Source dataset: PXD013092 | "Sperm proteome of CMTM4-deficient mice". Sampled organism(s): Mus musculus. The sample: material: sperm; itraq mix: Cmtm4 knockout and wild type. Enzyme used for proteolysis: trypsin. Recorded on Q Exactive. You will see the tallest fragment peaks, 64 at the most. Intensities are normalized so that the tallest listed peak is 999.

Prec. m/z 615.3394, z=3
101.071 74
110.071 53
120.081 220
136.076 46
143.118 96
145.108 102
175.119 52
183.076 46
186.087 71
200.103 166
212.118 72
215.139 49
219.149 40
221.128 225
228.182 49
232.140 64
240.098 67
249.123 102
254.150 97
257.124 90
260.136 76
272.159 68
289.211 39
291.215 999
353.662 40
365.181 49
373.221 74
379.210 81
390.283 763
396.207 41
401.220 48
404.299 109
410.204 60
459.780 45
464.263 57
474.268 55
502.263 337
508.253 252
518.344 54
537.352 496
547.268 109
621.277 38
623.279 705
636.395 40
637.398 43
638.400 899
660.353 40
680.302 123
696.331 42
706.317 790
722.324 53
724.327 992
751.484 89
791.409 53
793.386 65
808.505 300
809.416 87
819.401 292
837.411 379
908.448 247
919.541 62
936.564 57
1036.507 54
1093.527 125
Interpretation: [iTRAQ4plex]-SFEDTIAQGITFVK[iTRAQ4plex] (confidence 99%)
Calculated mass: 1842.9971 Da; Intensity explained: 81%; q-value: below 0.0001; Taxon: Mus musculus; Precursor neutral mass: 1842.996 Da; Stretches of unproven order: none
Fragment matches:
291.215: y1
724.327: b5
638.400: y4
706.317: b5-H2O
390.283: y2
623.279: b4
537.352: y3
837.411: b6
808.505: y6
819.401: b6-H2O
508.253: b3
908.448: b7
221.128: internal-TF-CO
120.081: imm F
200.103: internal-AQ
1093.527: b9
145.108: whole tag
249.123: internal-TF
254.150: internal-GIT-H2O
257.124: internal-AQG
751.484: y5
809.416: a6
379.210: b2
101.071: imm Q
186.087: internal-QG
272.159: internal-GIT
232.140: b1
919.541: y7-NH3
936.564: y7
1036.507: b8
215.139: internal-TI
459.780: y7-H2O(2+)
696.331: a5